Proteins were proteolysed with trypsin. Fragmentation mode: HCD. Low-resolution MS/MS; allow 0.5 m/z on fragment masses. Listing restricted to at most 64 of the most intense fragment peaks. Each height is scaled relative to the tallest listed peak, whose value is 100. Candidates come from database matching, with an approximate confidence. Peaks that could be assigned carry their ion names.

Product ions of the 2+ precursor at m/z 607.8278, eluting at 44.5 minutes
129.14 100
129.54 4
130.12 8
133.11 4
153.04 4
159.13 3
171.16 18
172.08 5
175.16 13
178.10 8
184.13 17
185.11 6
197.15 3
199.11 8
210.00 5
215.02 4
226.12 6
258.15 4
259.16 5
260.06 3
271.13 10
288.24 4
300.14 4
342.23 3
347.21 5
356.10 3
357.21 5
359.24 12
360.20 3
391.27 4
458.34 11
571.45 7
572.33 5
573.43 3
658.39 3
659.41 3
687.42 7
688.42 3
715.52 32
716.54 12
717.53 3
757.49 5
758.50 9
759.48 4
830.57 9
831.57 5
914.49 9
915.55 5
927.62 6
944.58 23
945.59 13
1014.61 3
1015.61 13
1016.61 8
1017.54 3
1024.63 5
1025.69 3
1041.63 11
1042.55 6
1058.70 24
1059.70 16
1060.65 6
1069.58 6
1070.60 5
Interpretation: not identified
Neutral mass: 1213.641 Da